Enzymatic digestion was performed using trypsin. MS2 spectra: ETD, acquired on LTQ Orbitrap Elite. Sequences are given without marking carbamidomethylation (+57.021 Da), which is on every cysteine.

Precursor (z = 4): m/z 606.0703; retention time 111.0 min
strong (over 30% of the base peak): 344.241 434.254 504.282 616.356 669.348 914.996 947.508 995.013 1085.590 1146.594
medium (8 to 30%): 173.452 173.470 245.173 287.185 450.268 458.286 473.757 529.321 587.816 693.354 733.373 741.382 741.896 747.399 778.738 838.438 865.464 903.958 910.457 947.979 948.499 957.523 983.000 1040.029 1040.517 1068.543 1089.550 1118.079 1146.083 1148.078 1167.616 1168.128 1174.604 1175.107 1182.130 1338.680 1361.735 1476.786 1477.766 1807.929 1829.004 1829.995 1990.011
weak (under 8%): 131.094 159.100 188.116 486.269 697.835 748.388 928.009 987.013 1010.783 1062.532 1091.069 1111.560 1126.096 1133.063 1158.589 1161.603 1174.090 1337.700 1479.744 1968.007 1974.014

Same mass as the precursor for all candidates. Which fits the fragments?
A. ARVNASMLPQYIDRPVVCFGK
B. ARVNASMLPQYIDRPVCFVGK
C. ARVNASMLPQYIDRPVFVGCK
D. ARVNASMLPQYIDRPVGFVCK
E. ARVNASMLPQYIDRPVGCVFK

B (ARVNASMLPQYIDRPVCFVGK). In terms of matched c and z ions, the counts are 31 for A, 35 for B, 29 for C, 29 for D and 29 for E.

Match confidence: 99%
Assignments: z4 = 434.254, c17++ = 995.013, c16++ = 914.996, c20++ = 1146.594, z11++ = 669.348, c6 = 616.356, c10 = 1085.590, c3 = 344.241, z3 = 287.185, c4 = 458.286, c13 = 1476.786, z8++ = 473.757, z15++ = 903.958, z20++ isotope = 1168.128, z18++ = 1040.029, c2 = 245.173, c18++ = 1068.543, c7 = 747.399, z20+++ = 778.738, c9 = 957.523, z14++ = 838.438, c5 = 529.321, z17++ = 983.000, c16 isotope = 1829.995, z6 = 693.354, z19++ = 1089.550, c15++ = 865.464, z12++ = 733.373, z15+H = 1807.929, c19++ = 1118.079, z20++ = 1167.616, z10 = 1174.604, c12 = 1361.735, c16 = 1829.004, z10++ = 587.816, z1 = 131.094, z2 = 188.116, z11 = 1337.700